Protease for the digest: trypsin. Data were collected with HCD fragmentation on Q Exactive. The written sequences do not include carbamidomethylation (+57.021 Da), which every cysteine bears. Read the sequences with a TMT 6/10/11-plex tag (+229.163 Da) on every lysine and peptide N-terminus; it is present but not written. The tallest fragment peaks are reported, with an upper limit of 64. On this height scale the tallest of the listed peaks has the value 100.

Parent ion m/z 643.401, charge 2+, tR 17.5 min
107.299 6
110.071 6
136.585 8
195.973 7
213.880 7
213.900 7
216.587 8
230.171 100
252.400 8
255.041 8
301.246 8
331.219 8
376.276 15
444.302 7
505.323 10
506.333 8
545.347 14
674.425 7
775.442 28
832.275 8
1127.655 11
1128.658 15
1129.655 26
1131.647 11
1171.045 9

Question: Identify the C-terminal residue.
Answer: K (lysine).

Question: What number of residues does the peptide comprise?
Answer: 7 amino acid residues.

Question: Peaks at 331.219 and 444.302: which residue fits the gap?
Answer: It works out to 113.083, which fits leucine or isoleucine (L/I) (residue mass 113.084).

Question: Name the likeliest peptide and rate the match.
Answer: TLTVHEK - 98%

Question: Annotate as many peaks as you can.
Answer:
230.17: whole tag
376.28: y1
545.35: b3
505.32: y2
331.22: b1
444.30: b2
110.07: Imm-H

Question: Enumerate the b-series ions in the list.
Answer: b1, b2 and b3.

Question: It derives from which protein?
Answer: WD40 repeat-containing protein SMU1 (SMU1, Q2TAY7), residues 479 to 485.

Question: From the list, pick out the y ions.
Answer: y1 and y2.

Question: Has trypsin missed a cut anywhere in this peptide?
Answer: Zero.